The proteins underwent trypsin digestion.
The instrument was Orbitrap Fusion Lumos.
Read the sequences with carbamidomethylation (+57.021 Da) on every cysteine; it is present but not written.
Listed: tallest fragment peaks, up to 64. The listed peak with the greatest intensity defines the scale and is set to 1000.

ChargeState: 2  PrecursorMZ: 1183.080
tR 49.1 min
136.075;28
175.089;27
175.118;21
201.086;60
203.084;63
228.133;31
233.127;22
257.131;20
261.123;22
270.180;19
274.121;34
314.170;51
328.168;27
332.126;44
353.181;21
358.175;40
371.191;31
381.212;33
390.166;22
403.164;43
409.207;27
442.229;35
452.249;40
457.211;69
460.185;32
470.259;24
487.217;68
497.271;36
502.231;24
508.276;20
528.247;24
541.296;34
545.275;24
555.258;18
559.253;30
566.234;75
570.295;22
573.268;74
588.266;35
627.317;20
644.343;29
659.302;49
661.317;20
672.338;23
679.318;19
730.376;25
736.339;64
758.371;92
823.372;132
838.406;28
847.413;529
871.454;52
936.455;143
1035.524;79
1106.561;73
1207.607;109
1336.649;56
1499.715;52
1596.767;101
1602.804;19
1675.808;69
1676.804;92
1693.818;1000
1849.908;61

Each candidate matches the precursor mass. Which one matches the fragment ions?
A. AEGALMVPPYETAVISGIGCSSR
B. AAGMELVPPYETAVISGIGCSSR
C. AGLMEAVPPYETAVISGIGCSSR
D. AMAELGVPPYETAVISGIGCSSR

(D)

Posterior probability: 99%
Assigned peaks: 136.075 imm Y, 175.089 a2, 175.118 y1, 201.086 int. AE, 203.084 b2, 228.133 int. GIG, 233.127 int. PY-CO, 261.123 int. PY, 270.180 int. LGV, 274.121 b3, 314.170 int. AEL, 332.126 int. MAE, 358.175 int. PPY, 371.191 int. AELG, 390.166 int. PYE, 403.164 b4, 487.217 int. PPYE, 545.275 y11-NH3++, 555.258 b6-H2O, 566.234 y5, 573.268 b6, 588.266 int. PPYET, 644.343 a7, 659.302 int. PPYETA, 661.317 int. PYETAV, 672.338 b7, 679.318 y6, 736.339 y7, 823.372 y8, 838.406 y16-H2O++, 847.413 y16++, 936.455 y9, 1035.524 y10, 1106.561 y11, 1207.607 y12, 1336.649 y13, 1499.715 y14, 1596.767 y15, 1675.808 y16-H2O, 1676.804 y16-NH3, 1693.818 y16, 1849.908 y18